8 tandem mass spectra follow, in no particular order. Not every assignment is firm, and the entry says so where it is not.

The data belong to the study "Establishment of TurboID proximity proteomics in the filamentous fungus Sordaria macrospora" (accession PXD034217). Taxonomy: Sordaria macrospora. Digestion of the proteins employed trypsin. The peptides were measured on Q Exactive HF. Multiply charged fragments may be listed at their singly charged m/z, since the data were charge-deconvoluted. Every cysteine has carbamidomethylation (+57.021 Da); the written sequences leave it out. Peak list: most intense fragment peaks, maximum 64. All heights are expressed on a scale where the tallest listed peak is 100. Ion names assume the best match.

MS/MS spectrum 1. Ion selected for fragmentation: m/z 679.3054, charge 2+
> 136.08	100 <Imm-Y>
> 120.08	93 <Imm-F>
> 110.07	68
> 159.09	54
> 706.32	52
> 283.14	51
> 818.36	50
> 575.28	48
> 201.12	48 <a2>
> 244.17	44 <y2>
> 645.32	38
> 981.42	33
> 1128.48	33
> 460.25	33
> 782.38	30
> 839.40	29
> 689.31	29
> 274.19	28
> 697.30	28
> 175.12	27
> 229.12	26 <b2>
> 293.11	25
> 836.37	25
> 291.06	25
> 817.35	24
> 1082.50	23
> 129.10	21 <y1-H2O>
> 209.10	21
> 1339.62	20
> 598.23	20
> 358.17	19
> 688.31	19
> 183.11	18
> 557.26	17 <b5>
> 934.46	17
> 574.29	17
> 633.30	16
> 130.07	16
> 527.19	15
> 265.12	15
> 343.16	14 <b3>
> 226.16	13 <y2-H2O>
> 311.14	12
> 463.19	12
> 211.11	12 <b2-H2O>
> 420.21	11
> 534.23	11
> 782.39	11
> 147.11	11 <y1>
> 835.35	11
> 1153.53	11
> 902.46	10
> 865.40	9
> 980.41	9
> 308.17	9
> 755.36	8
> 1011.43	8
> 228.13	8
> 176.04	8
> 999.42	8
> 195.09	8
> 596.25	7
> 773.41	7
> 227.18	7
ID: VENVDYMFDPK selected as M+1 - 50%

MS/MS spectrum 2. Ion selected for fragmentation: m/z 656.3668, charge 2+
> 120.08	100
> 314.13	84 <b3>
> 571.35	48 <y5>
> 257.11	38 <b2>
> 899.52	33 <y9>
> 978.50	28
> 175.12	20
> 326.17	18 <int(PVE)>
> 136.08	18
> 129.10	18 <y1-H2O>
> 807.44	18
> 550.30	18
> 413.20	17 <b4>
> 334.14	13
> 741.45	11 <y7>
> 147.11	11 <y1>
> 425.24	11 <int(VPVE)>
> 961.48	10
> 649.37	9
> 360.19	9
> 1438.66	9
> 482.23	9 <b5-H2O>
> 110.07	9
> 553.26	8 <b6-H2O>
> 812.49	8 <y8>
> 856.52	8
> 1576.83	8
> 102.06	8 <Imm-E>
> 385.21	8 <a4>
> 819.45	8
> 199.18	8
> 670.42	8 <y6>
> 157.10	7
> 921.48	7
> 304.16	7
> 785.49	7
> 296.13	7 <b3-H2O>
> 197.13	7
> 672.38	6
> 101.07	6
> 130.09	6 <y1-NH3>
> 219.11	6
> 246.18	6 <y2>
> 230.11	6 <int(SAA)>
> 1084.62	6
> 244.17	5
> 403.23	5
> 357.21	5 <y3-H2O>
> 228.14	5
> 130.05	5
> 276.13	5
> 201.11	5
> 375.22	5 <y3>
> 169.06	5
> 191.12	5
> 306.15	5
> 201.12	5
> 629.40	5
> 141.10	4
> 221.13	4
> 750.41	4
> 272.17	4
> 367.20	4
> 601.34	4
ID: (fo)-VEGVSAAVPVEVK - 85%
Protein's organism: Sordaria macrospora

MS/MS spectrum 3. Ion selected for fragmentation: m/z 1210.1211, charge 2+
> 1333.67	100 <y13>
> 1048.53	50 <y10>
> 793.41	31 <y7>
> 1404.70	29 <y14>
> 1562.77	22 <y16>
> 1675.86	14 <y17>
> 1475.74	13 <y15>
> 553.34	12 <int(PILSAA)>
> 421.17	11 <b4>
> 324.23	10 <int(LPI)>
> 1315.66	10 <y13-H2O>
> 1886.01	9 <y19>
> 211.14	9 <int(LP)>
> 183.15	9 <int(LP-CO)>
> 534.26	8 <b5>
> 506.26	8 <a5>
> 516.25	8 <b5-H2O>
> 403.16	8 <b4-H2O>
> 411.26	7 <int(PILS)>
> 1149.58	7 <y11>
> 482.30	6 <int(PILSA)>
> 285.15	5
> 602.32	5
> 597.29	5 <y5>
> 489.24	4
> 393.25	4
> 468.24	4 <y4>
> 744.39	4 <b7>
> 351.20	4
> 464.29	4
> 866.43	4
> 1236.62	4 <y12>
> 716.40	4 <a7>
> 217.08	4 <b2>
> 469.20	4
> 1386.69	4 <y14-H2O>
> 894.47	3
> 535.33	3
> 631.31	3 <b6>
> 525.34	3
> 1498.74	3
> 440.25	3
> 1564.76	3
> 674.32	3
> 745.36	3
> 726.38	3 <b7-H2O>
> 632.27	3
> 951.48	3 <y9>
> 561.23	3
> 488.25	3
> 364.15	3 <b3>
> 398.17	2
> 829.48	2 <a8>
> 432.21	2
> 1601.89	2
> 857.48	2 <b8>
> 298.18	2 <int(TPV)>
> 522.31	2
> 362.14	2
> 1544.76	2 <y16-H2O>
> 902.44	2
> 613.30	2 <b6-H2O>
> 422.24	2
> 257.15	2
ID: SEFGLPILSAAPSTPGTPVESSFK - 99%
Protein's organism: Sordaria macrospora

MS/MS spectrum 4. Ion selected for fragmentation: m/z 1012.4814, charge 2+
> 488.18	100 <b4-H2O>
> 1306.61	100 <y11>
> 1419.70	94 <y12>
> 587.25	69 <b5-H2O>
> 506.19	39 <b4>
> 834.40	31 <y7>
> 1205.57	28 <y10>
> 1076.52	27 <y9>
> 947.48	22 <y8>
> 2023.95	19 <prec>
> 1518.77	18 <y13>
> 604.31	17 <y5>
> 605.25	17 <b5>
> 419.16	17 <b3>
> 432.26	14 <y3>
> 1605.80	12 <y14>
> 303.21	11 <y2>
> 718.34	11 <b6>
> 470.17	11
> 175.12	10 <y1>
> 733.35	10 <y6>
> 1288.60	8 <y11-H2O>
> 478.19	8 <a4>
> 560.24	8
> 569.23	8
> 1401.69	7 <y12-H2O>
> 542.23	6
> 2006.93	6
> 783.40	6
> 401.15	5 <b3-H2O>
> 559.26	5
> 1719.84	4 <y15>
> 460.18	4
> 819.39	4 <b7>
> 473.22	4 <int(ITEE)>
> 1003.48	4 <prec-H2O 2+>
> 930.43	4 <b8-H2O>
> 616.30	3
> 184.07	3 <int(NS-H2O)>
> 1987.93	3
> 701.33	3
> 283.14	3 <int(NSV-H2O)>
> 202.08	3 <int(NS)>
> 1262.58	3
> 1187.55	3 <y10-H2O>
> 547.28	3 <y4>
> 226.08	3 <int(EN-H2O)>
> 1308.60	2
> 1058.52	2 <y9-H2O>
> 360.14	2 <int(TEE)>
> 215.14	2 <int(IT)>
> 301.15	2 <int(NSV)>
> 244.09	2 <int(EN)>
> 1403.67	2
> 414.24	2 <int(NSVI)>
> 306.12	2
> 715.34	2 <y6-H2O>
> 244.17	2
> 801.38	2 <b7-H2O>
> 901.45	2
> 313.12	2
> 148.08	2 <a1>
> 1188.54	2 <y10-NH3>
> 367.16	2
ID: (fo)-FENSVITEEITEGDEKR - 90%
Protein's organism: Sordaria macrospora

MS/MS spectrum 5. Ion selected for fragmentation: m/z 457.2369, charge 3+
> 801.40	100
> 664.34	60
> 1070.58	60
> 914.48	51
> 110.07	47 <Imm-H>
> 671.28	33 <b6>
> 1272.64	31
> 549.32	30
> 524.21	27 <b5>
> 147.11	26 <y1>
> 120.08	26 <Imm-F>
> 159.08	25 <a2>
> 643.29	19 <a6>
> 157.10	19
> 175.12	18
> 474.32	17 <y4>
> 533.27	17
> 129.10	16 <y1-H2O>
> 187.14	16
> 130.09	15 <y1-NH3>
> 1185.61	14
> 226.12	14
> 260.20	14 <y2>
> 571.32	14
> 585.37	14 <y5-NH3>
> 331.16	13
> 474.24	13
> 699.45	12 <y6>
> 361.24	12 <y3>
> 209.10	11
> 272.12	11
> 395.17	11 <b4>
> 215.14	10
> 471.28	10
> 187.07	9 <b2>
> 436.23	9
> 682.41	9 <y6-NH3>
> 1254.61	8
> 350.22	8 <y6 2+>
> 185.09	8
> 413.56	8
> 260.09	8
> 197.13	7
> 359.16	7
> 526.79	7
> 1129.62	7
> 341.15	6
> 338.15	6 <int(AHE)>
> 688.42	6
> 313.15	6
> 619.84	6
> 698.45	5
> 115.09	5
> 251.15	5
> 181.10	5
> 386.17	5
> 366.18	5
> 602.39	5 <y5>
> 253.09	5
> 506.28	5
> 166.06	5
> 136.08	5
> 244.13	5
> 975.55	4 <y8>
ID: DAAHEFPQLTIK - 90%
Protein's organism: Sordaria macrospora

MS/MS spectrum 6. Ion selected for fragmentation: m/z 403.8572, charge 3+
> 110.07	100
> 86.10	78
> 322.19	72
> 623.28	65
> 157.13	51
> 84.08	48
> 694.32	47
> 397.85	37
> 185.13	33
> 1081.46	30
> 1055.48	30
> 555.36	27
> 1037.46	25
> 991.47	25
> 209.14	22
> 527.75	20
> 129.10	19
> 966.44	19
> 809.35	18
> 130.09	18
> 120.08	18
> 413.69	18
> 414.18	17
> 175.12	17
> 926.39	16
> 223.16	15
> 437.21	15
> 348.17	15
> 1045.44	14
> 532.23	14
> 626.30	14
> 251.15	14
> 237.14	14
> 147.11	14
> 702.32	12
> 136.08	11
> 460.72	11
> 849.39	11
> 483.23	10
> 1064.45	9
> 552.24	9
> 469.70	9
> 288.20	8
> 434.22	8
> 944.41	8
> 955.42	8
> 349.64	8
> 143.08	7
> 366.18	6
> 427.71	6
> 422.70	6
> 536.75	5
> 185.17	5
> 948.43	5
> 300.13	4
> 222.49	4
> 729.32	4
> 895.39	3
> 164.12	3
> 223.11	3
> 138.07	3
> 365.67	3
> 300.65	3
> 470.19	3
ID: unidentified

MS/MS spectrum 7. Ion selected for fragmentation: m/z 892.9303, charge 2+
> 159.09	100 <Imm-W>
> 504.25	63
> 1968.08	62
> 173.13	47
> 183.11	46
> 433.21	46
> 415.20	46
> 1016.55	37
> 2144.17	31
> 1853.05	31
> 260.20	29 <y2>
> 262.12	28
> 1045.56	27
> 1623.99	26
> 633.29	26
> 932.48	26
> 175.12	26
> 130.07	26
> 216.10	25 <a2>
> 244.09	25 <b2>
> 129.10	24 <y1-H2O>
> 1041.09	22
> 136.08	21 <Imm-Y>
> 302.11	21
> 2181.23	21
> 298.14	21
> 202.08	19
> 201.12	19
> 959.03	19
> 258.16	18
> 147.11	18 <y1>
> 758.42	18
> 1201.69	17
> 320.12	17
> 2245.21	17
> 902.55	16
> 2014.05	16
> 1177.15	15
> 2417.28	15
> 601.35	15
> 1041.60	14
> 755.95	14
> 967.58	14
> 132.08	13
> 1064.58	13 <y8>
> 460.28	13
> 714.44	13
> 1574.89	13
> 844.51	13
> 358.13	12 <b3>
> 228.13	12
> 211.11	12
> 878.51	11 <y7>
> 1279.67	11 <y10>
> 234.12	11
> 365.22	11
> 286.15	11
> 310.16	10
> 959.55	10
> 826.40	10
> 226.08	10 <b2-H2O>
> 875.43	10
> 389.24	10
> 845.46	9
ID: NENFSQWYQEVVLK selected as M+1 - 70%; else NEN(deam)FSQWYQEVVLK - 10%
Deamidation and a 13C precursor both add about 1 Da.

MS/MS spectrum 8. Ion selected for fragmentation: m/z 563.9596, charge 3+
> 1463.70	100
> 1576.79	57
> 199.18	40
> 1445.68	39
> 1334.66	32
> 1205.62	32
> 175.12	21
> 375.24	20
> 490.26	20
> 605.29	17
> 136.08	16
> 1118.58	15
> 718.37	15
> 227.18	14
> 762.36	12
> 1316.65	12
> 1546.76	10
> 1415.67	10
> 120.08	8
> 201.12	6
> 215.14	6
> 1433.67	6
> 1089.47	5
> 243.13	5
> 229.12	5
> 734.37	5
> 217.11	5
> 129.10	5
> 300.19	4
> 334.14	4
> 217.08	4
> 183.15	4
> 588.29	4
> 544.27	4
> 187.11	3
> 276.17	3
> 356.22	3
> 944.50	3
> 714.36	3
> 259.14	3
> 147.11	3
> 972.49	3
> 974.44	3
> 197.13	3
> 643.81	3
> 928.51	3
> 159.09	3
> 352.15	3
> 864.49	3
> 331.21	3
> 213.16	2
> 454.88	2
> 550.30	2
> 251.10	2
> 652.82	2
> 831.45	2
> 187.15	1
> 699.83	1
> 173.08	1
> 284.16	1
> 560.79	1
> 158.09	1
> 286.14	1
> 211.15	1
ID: no confident match